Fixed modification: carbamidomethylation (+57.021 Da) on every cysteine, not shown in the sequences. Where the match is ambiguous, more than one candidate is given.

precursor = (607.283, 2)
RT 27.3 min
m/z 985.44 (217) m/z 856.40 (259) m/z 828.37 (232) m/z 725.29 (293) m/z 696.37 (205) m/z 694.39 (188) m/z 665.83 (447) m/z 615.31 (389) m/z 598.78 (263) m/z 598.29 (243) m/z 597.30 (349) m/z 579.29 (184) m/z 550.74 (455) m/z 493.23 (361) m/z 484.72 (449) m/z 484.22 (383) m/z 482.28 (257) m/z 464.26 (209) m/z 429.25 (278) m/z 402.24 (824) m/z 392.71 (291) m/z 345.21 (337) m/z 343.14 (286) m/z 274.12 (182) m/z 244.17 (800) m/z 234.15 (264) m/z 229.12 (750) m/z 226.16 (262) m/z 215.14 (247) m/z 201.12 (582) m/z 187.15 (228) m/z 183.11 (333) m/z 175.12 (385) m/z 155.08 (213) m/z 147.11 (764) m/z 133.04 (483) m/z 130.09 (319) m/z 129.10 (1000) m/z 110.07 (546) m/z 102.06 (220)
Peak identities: {"129.10": "y1-H2O", "244.17": "y2", "147.11": "y1", "229.12": "b2", "201.12": "a2", "110.07": "immonium H", "133.04": "immonium C(cam)", "550.74": "y9++", "484.72": "y8-H2O++ 13C", "484.22": "y8-H2O++", "493.23": "y8++", "597.30": "y5", "345.21": "y3", "130.09": "y1-NH3", "226.16": "y2-H2O", "856.40": "y7", "482.28": "y4", "102.06": "immonium E", "985.44": "y8", "464.26": "y4-H2O", "696.37": "y6", "579.29": "y5-H2O"}
Putative IDs:
  LN(deam)ECVDHTPK | 99%
Modified residues: deamidation on N2
Formula: C50H80N14O19S
Monoisotopic mass: 1212.5445 Da
Explained intensity: 63%
Backbone bonds with an ion: 9 of 9
Taxon: Homo sapiens
Neutral mass: 1212.551 Da

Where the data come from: The sample was sourced from Homo sapiens. Experimental condition: method: Q Exactive, LC-MS/MS. Cleaved with trypsin. Ions fragmented via HCD.